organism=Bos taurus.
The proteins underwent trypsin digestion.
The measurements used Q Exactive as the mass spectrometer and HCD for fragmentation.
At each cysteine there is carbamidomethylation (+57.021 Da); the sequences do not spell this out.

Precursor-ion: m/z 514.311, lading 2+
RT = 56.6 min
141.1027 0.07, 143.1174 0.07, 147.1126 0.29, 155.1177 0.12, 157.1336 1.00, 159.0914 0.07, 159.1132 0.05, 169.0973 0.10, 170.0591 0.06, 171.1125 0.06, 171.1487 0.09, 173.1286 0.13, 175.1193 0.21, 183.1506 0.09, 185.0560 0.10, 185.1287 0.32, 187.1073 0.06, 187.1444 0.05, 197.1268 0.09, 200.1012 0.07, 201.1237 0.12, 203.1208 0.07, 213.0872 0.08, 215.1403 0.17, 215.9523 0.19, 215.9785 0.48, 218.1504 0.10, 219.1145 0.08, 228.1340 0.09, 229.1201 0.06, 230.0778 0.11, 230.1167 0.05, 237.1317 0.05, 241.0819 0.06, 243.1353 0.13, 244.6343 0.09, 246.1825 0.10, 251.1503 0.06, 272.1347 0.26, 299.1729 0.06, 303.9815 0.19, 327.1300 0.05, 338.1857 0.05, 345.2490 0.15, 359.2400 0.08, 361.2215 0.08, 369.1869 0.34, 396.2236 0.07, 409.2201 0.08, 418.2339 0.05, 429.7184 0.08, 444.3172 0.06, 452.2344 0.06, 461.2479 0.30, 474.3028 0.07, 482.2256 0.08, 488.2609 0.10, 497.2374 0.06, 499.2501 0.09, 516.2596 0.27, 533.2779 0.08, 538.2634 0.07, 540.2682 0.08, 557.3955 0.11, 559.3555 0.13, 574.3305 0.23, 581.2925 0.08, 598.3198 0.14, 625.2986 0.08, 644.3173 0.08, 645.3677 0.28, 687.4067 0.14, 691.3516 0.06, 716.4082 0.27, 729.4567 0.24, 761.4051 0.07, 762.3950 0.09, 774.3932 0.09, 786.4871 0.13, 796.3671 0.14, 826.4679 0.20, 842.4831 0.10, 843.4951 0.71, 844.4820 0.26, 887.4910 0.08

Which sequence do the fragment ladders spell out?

Precursor m/z = 514.311, charge = 2+, neutral mass = 1026.607 Da.

From a start of water plus a proton (19.018), the y ions read from the C-terminal end:
y1 147.1126: +128.0948 = K
y2 246.1825: +99.0699 = V
y3 345.2490: +99.0665 = V
y4 444.3172: +99.0682 = V
y5 557.3955: +113.0783 = L/I
y7 729.4567: +172.0612 = possibly D + G
y8 843.4951: +114.0384 = N
From the last y ion up to MH+: 184.12 = possibly A + L/I

b series from the N-terminal end, starting value H+ (1.007):
b2 185.1287: +184.1214 = possibly A + L/I
b3 299.1729: +114.0442 = N

Sequence with mass gaps: [184.1214 Da]N[172.0612 Da]LVVVK. Each L may be isoleucine.

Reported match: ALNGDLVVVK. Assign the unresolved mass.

184.1214 Da is AL, whose residues add up to 184.121.
172.0612 Da is GD, whose residues add up to 172.048.
Peptide mass: 1026.607 Da (calculated).

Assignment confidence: 99%
Ions assigned: y1 147.1126, y2 246.1825, y3 345.2490, y4 444.3172, y5 557.3955, y7 729.4567, y8 843.4951, b2 185.1287, b3 299.1729, y8-NH3 826.4679, b4-H2O 338.1857, a2 157.1336